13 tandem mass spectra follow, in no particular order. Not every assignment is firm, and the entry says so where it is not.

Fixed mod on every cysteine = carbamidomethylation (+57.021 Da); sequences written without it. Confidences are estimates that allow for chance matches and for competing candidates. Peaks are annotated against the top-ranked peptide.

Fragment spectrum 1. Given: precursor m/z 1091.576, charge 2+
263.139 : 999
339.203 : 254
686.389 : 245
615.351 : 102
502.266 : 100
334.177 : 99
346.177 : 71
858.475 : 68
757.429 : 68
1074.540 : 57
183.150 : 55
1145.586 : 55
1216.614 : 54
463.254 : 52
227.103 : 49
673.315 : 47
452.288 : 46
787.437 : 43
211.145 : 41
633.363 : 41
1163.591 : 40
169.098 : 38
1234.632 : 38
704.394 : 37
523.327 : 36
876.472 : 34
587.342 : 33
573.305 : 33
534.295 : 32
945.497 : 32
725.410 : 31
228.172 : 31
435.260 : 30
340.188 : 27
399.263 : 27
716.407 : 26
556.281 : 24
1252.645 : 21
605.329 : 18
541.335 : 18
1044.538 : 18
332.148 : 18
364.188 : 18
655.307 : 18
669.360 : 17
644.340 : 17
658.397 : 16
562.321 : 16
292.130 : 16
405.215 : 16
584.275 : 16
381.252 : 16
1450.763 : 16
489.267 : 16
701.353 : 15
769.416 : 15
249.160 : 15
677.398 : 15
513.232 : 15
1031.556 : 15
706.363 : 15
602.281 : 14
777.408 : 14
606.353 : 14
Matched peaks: y2+ +PF 263.139 | y3+ +A 334.177 | b3+ +YSI 364.188 | b4+ +V 463.254 | b5+ +V 562.321 | b6+ +A 633.363 | b7+ +A 704.394 | b9+ +TA 876.472 | b12+ +SEA 1163.591 | b13+ +A 1234.632 | b3-H2O+ 346.177 | b6-H2O+ 615.351 | b7-H2O+ 686.389 | b8-H2O+ 787.437 | b9-H2O+ 858.475 | b10-H2O+ 945.497 | b11-H2O+ 1074.540 | b12-H2O+ 1145.586 | b13-H2O+ 1216.614 | a4+ 435.260 | internal-AP 169.098 | internal-PL-CO 183.150 | internal-PL 211.145 | internal-QY 292.130 | internal-PLQ 339.203 | internal-SIVV 399.263 | internal-LQY 405.215 | internal-PLQY 502.266
Candidates, best first:
* YSIVVAATASEAAPLQYLAPF	0.99
PTMs: none | Monoisotopic mass: 2181.1358 Da | Bonds covered: 10 of 20 | Observed mass: 2181.137 Da

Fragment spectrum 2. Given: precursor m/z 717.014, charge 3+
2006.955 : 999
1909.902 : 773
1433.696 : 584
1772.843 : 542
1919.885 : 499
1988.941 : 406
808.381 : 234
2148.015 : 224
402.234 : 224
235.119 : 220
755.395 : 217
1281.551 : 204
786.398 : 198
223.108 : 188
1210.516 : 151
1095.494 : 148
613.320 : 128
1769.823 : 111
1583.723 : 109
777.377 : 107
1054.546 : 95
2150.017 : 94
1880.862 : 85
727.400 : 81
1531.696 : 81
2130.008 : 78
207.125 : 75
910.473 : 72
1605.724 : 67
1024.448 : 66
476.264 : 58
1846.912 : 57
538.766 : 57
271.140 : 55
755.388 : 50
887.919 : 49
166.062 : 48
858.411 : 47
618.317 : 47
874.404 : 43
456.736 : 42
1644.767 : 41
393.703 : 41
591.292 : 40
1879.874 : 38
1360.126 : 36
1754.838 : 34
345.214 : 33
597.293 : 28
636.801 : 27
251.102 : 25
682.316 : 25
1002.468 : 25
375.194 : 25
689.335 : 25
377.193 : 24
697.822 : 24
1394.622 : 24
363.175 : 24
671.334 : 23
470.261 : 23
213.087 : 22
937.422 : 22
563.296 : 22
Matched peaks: y3+ +PTK 345.214 | y4+ +G 402.234 | y6+ +TD 618.317 | y8+ +PA 786.398 | y8++ 393.703 | y9+ +E[Cation:Na] 937.422 | y10+ +S 1024.448 | y11+ +A 1095.494 | y12+ +D 1210.516 | y13+ +A 1281.551 | y14+ +L 1394.622 | y14++ 697.822 | y16+ +IH 1644.767 | y17++ +A 858.411 | y18+ +G 1772.843 | y19+ +H 1909.902 | y20+ +P 2006.955 | b4+ 377.193 | b8+ 755.395 | b10++ +LA 470.261 | b11+ +D 1054.546 | b12++ +A 563.296 | b14++ +SE[Cation:Na] 682.316 | b18++ 874.404 | y7-H2O+ 671.334 | y18-H2O+ 1754.838 | y20-H2O+ 1988.941 | a8+ 727.400 | internal-PH-CO 207.125 | internal-PH 235.119 | internal-APHG 363.175 | internal-PHGAI 476.264 | internal-PHGAIH 613.320
Candidates, best first:
* AAPHGAIHLADASEPATDGPTK with a sodium ion in place of a proton (+21.982 Da) (unlocalised)	0.90
Observed mass: 2148.020 Da

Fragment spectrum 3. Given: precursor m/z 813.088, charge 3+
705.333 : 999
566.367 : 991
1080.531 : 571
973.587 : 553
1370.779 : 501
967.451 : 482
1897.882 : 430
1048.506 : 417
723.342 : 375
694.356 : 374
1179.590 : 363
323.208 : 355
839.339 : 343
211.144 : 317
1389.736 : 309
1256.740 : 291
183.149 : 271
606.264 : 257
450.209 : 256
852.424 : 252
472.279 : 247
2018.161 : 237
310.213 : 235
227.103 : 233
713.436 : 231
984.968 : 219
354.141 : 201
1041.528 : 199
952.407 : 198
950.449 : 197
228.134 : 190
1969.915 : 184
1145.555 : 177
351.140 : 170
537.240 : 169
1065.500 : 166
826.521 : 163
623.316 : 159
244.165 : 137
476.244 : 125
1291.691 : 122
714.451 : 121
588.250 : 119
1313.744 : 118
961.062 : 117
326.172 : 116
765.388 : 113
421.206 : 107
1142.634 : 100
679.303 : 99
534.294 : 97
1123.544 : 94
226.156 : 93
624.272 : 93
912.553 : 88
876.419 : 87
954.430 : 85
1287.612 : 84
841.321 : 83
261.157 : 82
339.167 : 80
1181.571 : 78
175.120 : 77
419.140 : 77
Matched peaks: y2+ +NK 261.157 | y5+ +SGA 476.244 | y6+ +F 623.316 | y7+ +A 694.356 | y8+ +A 765.388 | y9+ +S 852.424 | y10+ +D 967.451 | y11+ +I 1080.531 | y12+ +V 1179.590 | y14+ +PL 1389.736 | b3+ +[Formyl]-GHQ 351.140 | b4+ +V 450.209 | b5+ +S 537.240 | b6+ +S 624.272 | b7+ +V 723.342 | b10+ +PEV 1048.506 | b11+ +P 1145.555 | y7-NH3++ 339.167 | b6-H2O+ 606.264 | b7-H2O+ 705.333 | internal-VPL 310.213 | internal-VPE 326.172
Candidates, best first:
* [Formyl]-GHQVSSVPEVPLVIDSAAFSGANK	0.85
* something unlisted	0.15
PTMs: formylation on the N-terminus | Monoisotopic mass: 2436.2285 Da | Bonds covered: 16 of 23 | Observed mass: 2436.242 Da

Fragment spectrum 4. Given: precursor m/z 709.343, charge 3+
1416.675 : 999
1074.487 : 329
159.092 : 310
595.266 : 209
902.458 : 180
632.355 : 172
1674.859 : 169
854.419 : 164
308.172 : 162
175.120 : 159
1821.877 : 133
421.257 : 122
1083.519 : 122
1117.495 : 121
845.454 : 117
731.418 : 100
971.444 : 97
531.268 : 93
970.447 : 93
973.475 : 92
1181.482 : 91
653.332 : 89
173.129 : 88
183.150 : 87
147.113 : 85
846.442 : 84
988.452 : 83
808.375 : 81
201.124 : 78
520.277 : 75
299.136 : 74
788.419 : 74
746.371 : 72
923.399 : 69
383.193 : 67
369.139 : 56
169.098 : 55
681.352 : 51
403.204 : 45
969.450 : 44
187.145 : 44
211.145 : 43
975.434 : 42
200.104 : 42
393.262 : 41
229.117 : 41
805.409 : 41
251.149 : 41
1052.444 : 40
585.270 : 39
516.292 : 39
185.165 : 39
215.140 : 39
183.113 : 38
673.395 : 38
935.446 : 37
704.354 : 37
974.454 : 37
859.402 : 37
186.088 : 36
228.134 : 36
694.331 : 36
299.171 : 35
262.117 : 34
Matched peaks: y1+ +R 175.120 | y4+ +SM[Oxidation]W 595.266 | y5+ +V 694.331 | y6+ +N 808.375 | y7+ +D 923.399 | y8+ +E 1052.444 | y9+ +E 1181.482 | b2+ +LH 251.149 | b3+ +G 308.172 | b4+ +I 421.257 | b6+ +PN 632.355 | b7+ +V 731.418 | b8+ +N 845.454 | y4-CH4SO+ 531.268 | y7-CH4SO+ 859.402 | y8-CH4SO+ 988.452 | y9-CH4SO+ 1117.495 | a4+ 393.262 | immonium W 159.092
Candidates, best first:
* LHGIPNVNVEEDNVSM[Oxidation]WR via the M+1 peak	0.95
PTMs: oxidation on M16 | Monoisotopic mass: 2124.0058 Da | Bonds covered: 13 of 17 | Observed mass: 2125.007 Da (M+1 peak)

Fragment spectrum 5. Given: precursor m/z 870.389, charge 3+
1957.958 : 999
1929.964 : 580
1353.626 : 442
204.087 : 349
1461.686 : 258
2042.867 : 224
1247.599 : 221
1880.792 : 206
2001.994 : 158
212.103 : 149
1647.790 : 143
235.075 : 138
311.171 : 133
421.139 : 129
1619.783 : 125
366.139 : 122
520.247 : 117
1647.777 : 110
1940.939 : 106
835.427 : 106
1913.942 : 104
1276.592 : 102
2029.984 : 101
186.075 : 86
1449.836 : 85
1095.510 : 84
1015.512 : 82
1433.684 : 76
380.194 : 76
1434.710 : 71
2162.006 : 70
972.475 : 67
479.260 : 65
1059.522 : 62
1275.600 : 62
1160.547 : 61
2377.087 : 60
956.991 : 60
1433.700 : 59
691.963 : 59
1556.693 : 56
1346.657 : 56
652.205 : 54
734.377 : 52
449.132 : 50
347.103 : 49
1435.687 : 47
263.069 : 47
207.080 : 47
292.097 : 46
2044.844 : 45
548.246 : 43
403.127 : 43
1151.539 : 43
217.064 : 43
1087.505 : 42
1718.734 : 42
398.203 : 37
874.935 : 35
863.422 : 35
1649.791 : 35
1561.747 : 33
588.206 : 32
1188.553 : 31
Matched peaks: y6+ 520.247 | y8+ +TI 734.377 | y9+ +T 835.427 | y10+ +H 972.475 | y11+ +S 1059.522 | y12+ +T 1160.547 | y13+ +S 1247.599 | y14+ +V 1346.657 | y15+ +S[Formyl] 1461.686 | y17+ +SV 1647.790 | y20+ +PNV 1957.958 | b2+ +M[Oxidation]S 235.075 | b3+ +G 292.097 | b4+ +E 421.139 | b6+ +CA 652.205 | y20-NH3+ 1940.939 | b2-H2O+ 217.064 | b4-H2O+ 403.127 | b6-CH4SO+ 588.206 | a2+ 207.080 | internal-PNV 311.171 | internal-GEC 347.103 | internal-PNVS 398.203
Candidates, best first:
* M[Oxidation]SGECAPNVSVS[Formyl]VSTSHTTISGGGSR	0.50
* M[Oxidation]SGECAPNVS[Formyl]VSVSTSHTTISGGGSR	0.35
* something unlisted	0.15
Positional isomers that this scan does not fully resolve.
Observed mass: 2608.145 Da

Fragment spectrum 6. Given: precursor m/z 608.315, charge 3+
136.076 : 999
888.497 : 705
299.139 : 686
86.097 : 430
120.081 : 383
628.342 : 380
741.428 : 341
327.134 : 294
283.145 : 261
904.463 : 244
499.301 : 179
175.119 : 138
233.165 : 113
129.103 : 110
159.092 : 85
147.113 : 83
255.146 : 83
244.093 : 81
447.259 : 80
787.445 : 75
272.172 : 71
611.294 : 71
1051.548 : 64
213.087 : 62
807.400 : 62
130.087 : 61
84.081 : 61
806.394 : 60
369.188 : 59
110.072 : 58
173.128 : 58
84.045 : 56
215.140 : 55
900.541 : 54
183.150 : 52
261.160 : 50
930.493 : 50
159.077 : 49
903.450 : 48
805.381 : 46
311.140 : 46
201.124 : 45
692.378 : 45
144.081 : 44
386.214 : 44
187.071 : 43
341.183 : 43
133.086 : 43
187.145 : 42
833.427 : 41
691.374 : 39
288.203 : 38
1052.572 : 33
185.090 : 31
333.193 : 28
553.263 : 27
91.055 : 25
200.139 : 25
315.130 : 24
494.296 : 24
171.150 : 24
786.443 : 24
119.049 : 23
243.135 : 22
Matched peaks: y1+ +R 175.119 | y2+ +L 288.203 | y7+ 833.427 | y8+ +P 930.493 | b6+ 611.294 | immonium E-H2O 84.045 | immonium L/I 86.097 | immonium H 110.072 | immonium F 120.081
Candidates, best first:
* HPAGFTPPSPSDLTELR via the M+1 peak	0.30
* something unlisted	0.70
Observed mass: 1821.923 Da (M+1 peak)

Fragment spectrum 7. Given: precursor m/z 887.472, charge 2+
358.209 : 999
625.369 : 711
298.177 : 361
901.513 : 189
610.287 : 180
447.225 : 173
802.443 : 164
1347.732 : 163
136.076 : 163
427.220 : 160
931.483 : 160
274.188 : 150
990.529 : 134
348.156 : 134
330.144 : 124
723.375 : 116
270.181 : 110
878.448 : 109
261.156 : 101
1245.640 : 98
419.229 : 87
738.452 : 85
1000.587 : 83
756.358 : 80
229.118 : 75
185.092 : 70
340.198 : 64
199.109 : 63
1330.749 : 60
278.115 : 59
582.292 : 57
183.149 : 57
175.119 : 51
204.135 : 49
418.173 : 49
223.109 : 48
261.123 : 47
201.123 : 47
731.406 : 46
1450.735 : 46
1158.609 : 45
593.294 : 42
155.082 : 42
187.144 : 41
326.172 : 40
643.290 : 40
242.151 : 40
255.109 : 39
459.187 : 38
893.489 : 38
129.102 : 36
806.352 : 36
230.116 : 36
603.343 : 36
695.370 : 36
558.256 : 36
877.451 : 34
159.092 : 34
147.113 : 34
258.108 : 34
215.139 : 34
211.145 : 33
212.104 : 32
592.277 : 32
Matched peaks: y1+ +K 147.113 | y2+ +G 204.135 | y3+ +G 261.156 | y4+ +P 358.209 | y7+ +PGI 625.369 | y8+ +L 738.452 | y9+ +Y 901.513 | y10+ +V 1000.587 | y13+ +PSY 1347.732 | b2+ +[Formyl]-GL 199.109 | b3+ +V 298.177 | b4+ +E 427.220 | y1-H2O+ 129.102 | y4-H2O+ 340.198 | b6-H2O+ 593.294 | b7-H2O+ 756.358 | a3+ 270.181 | internal-PG 155.082 | internal-LP-CO 183.149 | internal-PS 185.092 | internal-VE-CO 201.123 | internal-LP 211.145 | internal-PGG 212.104 | internal-VE 229.118 | internal-VEP 326.172 | internal-PSY-H2O 330.144 | internal-PSY 348.156 | internal-PSYV 447.225 | internal-PSYVY 610.287 | internal-PSYVYL 723.375 | immonium Y 136.076
Candidates, best first:
* [Formyl]-GLVEPSYVYLPGIPGGK	0.90
PTMs: formylation on the N-terminus | Monoisotopic mass: 1772.9349 Da | Bonds covered: 11 of 16 | Observed mass: 1772.929 Da

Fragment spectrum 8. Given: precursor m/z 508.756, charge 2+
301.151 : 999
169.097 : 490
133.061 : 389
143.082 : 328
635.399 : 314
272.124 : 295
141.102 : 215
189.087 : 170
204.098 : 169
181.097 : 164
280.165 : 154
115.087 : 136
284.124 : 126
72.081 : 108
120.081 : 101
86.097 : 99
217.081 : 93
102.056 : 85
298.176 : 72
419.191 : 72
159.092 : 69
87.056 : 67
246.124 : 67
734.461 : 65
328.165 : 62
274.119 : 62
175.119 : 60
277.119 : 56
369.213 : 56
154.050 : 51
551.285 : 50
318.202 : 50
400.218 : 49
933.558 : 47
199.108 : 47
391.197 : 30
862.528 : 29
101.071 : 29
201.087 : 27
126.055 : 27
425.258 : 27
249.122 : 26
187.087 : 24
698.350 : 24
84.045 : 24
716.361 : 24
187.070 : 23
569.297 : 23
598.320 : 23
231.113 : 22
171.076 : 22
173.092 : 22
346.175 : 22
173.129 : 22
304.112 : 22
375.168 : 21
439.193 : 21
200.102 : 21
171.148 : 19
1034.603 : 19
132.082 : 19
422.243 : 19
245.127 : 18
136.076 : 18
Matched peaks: y1+ +N 133.061 | y2+ +A 204.098 | y3+ +P 301.151 | y4+ +V 400.218 | y6+ +PT 598.320 | b2+ +AA 143.082 | b3+ +E 272.124 | b4+ +F 419.191 | b7+ +PTV 716.361 | y2-NH3+ 187.070 | y3-NH3+ 284.124 | b7-H2O+ 698.350 | a2+ 115.087 | a4+ 391.197 | internal-PA-CO 141.102 | internal-PA 169.097 | internal-AE-CO 173.092 | internal-PT-H2O 181.097 | internal-PT 199.108 | internal-AE 201.087 | internal-FP 245.127 | internal-EF-CO 249.122 | internal-EF 277.119 | internal-PTV-H2O 280.165 | internal-PTV 298.176 | internal-FPT-H2O 328.165 | internal-FPT 346.175 | internal-TVPA 369.213 | immonium V 72.081 | immonium E-H2O 84.045 | immonium N 87.056 | immonium E 102.056 | immonium F 120.081
Candidates, best first:
* AAEFPTVPAN	0.99
PTMs: none | Monoisotopic mass: 1015.4975 Da | Bonds covered: 7 of 9 | Observed mass: 1015.497 Da

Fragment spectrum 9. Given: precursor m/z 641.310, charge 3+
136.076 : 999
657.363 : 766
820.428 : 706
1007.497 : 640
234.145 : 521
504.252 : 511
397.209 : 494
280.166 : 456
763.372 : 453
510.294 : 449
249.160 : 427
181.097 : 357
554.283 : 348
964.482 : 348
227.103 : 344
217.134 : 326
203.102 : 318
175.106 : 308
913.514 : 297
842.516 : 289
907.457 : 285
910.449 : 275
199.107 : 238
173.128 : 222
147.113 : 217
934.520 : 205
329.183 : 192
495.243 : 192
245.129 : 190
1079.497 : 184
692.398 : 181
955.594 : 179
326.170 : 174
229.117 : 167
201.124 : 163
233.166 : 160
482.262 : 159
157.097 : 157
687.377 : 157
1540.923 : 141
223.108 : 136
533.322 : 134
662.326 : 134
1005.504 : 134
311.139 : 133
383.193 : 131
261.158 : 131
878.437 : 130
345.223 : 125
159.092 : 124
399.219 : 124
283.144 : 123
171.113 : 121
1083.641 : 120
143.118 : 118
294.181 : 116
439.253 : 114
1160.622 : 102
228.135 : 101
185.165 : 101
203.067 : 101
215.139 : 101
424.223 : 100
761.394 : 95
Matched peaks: y1+ +K 147.113 | y2+ +F 294.181 | y6+ 692.398 | y8+ +LE 934.520 | y10+ +PE 1160.622
Candidates, best first:
* FNNCGPAPELEGEVLFK via the M+1 peak	0.60
* something unlisted	0.40
Observed mass: 1920.908 Da (M+1 peak)

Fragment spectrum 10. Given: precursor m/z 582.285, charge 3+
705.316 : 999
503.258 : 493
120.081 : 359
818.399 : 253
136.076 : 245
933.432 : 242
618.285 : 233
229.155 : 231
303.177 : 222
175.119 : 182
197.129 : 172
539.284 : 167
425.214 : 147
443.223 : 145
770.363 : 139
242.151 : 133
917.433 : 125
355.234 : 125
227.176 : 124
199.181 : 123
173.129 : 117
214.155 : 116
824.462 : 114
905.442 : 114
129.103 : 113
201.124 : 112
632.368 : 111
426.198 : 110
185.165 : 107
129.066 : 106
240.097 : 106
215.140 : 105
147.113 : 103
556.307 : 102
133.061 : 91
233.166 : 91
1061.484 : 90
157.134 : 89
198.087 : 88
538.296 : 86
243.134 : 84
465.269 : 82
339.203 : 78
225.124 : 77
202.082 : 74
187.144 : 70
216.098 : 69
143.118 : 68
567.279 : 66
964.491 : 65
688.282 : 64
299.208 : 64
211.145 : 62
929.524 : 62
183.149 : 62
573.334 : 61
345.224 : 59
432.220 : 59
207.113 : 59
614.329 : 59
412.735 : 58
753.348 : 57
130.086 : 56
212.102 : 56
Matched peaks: y1+ +R 175.119 | y2+ +Q 303.177 | y3+ +E 432.220 | y4+ +A 503.258 | y5+ +D 618.285 | y6+ +S 705.316 | y7+ +I 818.399 | y8+ +S[Formyl] 933.432 | y9+ +Q 1061.484 | b2+ +QI 242.151 | b4+ +SN 443.223 | b5+ +L 556.307 | y6-NH3+ 688.282 | b2-NH3+ 225.124 | b4-H2O+ 425.214 | b4-NH3+ 426.198 | b5-H2O+ 538.296 | b5-NH3+ 539.284 | a2+ 214.155 | internal-IS-CO 173.129 | internal-IS 201.124 | internal-SN 202.082
Candidates, best first:
* QISNLQQS[Formyl]ISDAEQR	0.90
PTMs: formylation on S8 | Monoisotopic mass: 1743.8388 Da | Bonds covered: 12 of 14 | Observed mass: 1743.833 Da

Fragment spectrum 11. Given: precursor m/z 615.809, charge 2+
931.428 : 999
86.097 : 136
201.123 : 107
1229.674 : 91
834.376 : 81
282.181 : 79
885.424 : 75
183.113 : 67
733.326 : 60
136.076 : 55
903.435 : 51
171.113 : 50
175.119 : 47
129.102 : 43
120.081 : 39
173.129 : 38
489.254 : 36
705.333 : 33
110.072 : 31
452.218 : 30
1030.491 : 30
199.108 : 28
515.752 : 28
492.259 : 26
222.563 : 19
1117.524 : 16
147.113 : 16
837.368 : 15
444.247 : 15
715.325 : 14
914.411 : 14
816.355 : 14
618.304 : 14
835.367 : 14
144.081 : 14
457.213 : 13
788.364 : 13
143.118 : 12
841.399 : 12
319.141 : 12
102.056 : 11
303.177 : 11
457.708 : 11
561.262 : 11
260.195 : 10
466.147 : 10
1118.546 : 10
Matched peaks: y1+ +R 175.119 | y2+ +Q 303.177 | y3+ +W 489.254 | y4+ +E 618.304 | y5+ +S[Formyl] 733.326 | y6+ +T 834.376 | y7+ +P 931.428 | y8+ +V 1030.491 | y8++ 515.752 | y9+ +S 1117.524 | b2+ +LS 201.123 | y5-H2O+ 715.325 | y6-H2O+ 816.355 | y7-NH3+ 914.411 | y7-H2O++ 457.213 | y7-NH3++ 457.708 | b2-H2O+ 183.113 | b3-H2O+ 282.181 | a2+ 173.129 | internal-PT-CO 171.113 | internal-PT 199.108 | immonium L/I 86.097 | immonium E 102.056
Candidates, best first:
* LSVPTS[Formyl]EWQR	0.80
* LSVPT[Formyl]SEWQR	0.10
Positional isomers that this scan does not fully resolve.
Observed mass: 1229.603 Da

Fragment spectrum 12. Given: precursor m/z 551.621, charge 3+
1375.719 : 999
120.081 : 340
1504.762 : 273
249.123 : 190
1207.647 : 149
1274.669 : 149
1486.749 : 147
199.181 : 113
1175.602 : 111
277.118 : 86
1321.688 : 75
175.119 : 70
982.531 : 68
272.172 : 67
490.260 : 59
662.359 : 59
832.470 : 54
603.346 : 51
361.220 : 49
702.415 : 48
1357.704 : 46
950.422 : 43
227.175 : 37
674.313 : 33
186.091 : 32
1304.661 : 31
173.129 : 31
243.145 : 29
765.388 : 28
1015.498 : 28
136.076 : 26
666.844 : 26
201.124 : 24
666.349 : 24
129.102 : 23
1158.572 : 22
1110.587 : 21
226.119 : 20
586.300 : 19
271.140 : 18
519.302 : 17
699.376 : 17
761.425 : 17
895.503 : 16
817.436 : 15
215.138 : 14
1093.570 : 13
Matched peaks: y1+ +R 175.119 | y3+ +SV 361.220 | y4+ +E 490.260 | y5+ +L 603.346 | y6+ +V 702.415 | y7+ +D 817.436 | y10+ +SRD 1175.602 | y11+ +V 1274.669 | y12+ +T 1375.719 | y13+ +E 1504.762 | b2+ +FE 277.118 | b8+ 950.422 | y10-NH3+ 1158.572 | y12-H2O+ 1357.704 | y13-H2O+ 1486.749 | a2+ 249.123 | internal-TV-CO 173.129 | internal-TV 201.124 | immonium F 120.081
Candidates, best first:
* FETVSRDDVLESVR via the M+1 peak	0.90
PTMs: none | Monoisotopic mass: 1650.8213 Da | Bonds covered: 10 of 13 | Observed mass: 1651.841 Da (M+1 peak)

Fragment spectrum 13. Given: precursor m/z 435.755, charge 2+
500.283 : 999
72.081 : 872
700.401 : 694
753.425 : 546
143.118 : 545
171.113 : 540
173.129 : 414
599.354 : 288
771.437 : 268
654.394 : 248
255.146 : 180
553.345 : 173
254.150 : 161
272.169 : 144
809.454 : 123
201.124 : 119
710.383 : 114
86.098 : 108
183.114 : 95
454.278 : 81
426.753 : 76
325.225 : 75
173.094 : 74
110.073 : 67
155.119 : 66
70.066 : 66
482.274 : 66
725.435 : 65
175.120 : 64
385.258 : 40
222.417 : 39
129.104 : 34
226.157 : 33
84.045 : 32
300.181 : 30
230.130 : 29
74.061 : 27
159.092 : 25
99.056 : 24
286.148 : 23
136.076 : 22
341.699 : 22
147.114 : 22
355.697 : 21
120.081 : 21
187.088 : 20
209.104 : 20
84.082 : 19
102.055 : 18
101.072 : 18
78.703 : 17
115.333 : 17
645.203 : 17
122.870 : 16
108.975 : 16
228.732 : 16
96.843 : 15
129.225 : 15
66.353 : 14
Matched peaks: y1+ +R 175.120 | y2+ +P 272.169 | y3+ +L 385.258 | y4+ +S[Formyl] 500.283 | y5+ +V 599.354 | y5++ 300.181 | y6+ +T 700.401 | y7+ +A 771.437 | b2+ +VA 171.113 | y2-NH3+ 255.146 | y4-H2O+ 482.274 | y6-H2O++ 341.699 | y7-H2O+ 753.425 | b3-H2O+ 254.150 | a2+ 143.118 | precursor-H2O++ 426.753 | internal-AT 173.094 | internal-TV-CO 173.129 | internal-TV-H2O 183.114 | internal-TV 201.124 | immonium P 70.066 | immonium V 72.081 | immonium T 74.061 | immonium L/I 86.098
Candidates, best first:
* VATVS[Formyl]LPR	0.90
PTMs: formylation on S5 | Monoisotopic mass: 869.4971 Da | Bonds covered: 7 of 7 | Observed mass: 869.495 Da

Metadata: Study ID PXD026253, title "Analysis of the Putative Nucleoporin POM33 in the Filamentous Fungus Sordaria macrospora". Sample organism: Sordaria macrospora. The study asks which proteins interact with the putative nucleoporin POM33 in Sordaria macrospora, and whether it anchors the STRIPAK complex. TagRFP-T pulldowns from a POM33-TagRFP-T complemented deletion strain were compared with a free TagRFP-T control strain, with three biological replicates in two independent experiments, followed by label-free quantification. The enzyme used for digestion was trypsin. For these measurements the instrument was Q Exactive HF. Where isotope peaks gave a fragment's charge, it was converted to its singly charged m/z.